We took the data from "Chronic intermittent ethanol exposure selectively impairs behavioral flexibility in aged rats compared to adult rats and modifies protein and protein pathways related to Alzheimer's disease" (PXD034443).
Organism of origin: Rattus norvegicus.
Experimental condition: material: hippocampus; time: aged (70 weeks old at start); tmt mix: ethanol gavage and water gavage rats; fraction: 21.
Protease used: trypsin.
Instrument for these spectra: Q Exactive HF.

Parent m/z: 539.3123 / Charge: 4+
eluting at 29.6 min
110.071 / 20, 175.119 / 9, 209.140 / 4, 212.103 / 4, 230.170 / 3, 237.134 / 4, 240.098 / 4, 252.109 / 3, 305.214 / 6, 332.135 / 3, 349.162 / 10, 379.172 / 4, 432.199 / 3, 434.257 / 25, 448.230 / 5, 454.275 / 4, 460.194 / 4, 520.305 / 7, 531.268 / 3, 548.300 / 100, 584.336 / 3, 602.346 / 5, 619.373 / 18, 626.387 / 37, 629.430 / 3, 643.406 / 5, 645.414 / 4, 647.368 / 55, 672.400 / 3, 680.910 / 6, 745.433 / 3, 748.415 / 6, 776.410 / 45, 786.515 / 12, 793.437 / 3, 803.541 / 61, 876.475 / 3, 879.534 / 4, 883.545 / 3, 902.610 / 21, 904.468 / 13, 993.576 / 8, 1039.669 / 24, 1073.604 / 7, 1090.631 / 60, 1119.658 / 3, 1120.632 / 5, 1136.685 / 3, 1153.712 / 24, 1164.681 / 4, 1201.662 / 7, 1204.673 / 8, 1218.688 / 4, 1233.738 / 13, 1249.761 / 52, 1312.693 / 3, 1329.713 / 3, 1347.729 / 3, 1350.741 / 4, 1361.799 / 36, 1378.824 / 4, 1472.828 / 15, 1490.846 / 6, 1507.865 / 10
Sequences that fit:
  [+304.2071]-ENVEQPNHVPVK[+304.2071]R - 99%
Mods: a TMTpro tag on the N-terminus and a TMTpro tag on K12
Formula: C82[13C]14H158N24[15N]4O27
Explained intensity: 66%
Bond coverage: 10 of 12
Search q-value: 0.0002
Protein's organism: Rattus norvegicus
Precursor neutral mass: 2153.220 Da
Order not fixed by the main ion series: P10-K12
Ion assignments: 110.071 H immonium, 175.119 y1, 209.140 int HV-CO, 212.103 int PN, 237.134 int HV, 252.109 int NH, 305.214 intact tag, 349.162 int PNH, 434.257 b1, 448.230 int PNHV, 520.305 a2, 531.268 b2-NH3, 548.300 b2, 619.373 a3, 629.430 int PVK[+304.2071], 647.368 b3, 745.433 y10-H2O²⁺, 748.415 a4, 776.410 b4, 786.515 y4-NH3, 803.541 y4, 876.475 a5, 902.610 y5, 904.468 b5, 1039.669 y6, 1136.685 y7-NH3, 1153.712 y7, 1233.738 y8-NH3, 1361.799 y9-NH3, 1378.824 y9, 1490.846 y10-NH3, 1507.865 y10